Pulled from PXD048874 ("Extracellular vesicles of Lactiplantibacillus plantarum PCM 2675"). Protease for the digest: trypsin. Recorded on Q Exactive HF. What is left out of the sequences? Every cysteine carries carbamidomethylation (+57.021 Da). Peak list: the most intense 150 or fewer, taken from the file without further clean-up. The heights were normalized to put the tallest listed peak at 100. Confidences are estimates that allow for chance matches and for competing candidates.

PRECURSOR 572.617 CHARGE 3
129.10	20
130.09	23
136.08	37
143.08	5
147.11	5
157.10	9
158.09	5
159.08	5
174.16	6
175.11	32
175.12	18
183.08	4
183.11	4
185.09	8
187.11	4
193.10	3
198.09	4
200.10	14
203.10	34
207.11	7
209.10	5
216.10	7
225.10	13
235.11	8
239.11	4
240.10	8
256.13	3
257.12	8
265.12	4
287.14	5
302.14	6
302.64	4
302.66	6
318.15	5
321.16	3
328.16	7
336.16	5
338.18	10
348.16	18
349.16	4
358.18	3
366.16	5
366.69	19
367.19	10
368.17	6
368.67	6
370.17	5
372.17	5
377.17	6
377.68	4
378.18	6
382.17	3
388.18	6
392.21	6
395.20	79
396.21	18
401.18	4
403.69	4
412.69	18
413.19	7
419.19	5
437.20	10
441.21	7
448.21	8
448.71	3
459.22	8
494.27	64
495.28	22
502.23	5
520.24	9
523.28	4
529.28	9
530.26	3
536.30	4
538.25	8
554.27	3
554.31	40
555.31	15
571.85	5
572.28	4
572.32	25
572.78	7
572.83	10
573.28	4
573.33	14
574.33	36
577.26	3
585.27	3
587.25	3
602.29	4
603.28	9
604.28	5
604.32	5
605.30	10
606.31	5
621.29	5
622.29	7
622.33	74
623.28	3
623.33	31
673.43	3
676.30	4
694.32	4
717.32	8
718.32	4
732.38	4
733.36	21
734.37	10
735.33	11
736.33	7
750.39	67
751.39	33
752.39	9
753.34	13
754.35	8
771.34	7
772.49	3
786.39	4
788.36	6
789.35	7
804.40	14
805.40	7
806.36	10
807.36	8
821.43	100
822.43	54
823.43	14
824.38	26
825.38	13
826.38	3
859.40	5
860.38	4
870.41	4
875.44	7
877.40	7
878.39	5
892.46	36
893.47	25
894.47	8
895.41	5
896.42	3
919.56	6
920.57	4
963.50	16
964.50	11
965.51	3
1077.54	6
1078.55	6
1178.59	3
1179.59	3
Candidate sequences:
1) TTYATTNAAAQQVGYR [very high]
Modified residues: none | Calculated mass: 1714.8275 Da | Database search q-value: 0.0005 | Observed mass: 1714.829 Da
Peak assignments:
internal VG-CO: 129.10
imm Y: 136.08
internal AA: 143.08
internal VG: 157.10
y1-NH3: 158.09
a2: 175.11
y1: 175.12
b2-H2O: 185.09
internal TN-H2O: 198.09
internal AQ: 200.10
b2: 203.10
internal YA-CO: 207.11
internal TN: 216.10
internal YA: 235.11
internal QQ: 257.12
internal TY: 265.12
internal TNA: 287.14
internal TYA-H2O: 318.15
y2-NH3: 321.16
internal AQQ: 328.16
internal TYA: 336.16
y2: 338.18
b3-H2O: 348.16
b3-H2O M+1: 349.16
b3: 366.16
y3-NH3: 378.18
internal ATTN: 388.18
y3: 395.20
y3 M+1: 396.21
b4-H2O: 419.19
b4: 437.20
y4: 494.27
y4 M+1: 495.28
b5-H2O: 520.24
b5: 538.25
y5-NH3: 605.30
y5-NH3 M+1: 606.31
b6-H2O: 621.29
y5: 622.33
y5 M+1: 623.33
y6-NH3: 733.36
y6-NH3 M+1: 734.37
b7-H2O: 735.33
b7-H2O M+1: 736.33
y6: 750.39
y6 M+1: 751.39
y6 M+2: 752.39
b7: 753.34
b7 M+1: 754.35
y7-NH3: 804.40
y7-NH3 M+1: 805.40
b8-H2O: 806.36
b8-H2O M+1: 807.36
y7: 821.43
y7 M+1: 822.43
y7 M+2: 823.43
b8: 824.38
b8 M+1: 825.38
b8 M+2: 826.38
y8-NH3: 875.44
b9-H2O: 877.40
b9-NH3: 878.39
y8: 892.46
y8 M+1: 893.47
y8 M+2: 894.47
b9: 895.41
b9 M+1: 896.42
y9: 963.50
y9 M+1: 964.50
y9 M+2: 965.51
y10: 1077.54
y10 M+1: 1078.55
y11: 1178.59
y11 M+1: 1179.59